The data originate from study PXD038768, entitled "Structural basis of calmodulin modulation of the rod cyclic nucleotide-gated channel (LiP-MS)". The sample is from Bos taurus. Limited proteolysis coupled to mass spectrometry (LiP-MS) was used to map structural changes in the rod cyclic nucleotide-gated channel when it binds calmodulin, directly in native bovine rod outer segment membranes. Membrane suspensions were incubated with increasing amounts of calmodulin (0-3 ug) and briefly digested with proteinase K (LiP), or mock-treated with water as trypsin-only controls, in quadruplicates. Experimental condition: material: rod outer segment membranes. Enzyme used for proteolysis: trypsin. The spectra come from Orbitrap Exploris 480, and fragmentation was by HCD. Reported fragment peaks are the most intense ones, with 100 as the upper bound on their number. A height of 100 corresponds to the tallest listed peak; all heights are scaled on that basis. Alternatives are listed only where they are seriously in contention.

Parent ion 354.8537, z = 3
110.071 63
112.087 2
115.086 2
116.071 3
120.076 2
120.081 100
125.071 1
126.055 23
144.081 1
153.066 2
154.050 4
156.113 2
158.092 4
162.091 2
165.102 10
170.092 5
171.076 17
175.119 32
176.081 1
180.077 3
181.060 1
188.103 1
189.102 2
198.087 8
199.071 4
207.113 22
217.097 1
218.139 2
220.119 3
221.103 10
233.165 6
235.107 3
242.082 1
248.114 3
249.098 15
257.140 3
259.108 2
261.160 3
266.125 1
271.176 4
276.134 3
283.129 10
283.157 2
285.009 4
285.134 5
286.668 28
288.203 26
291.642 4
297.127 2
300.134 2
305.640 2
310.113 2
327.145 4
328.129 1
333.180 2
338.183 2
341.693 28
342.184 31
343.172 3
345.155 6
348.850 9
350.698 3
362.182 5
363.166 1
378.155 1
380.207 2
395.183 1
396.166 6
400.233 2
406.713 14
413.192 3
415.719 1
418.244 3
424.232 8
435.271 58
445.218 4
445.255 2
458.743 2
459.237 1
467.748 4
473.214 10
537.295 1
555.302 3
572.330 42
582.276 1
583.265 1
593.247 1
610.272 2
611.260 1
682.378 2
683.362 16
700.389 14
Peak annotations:
immonium H	110.071
immonium R-NH3	112.087
immonium F	120.081
y1-NH3	158.092
y1	175.119
a2	188.103
b2-H2O	198.087
b2-NH3	199.071
internal SF-CO	207.113
internal SF-H2O	217.097
y3^2	218.139
internal FL-CO	233.165
internal SF	235.107
internal HF-CO	257.140
internal FL	261.160
internal QH	266.125
y2-NH3	271.176
internal FQ	276.134
y6^3	283.157
internal HF	285.134
y4^2	286.668
y2	288.203
b5-H2O^2	305.640
y5-NH3^2	342.184
b3-H2O	345.155
p-H2O^3	348.850
y5^2	350.698
b3	363.166
internal FQH	413.192
y6-NH3^2	415.719
y3-NH3	418.244
y6^2	424.232
y3	435.271
y7-H2O^2	458.743
y7-NH3^2	459.237
y7^2	467.748
b4-H2O	473.214
y4-NH3	555.302
y4	572.330
b5-H2O	610.272
b5-NH3	611.260
y5-NH3	683.362
y5	700.389
Assignment: QSFQHFLR
Estimated probability: 99%
Modified residues: none
Error: -1.3 ppm
Intensity explained: 71%
Backbone bonds with an ion: 7 of 7
Source protein: Regulator of G-protein signaling 9 (RGS9, O46469)
Protein positions: 311-318
Measured neutral mass: 1061.539 Da
Order not fixed by the main ion series: none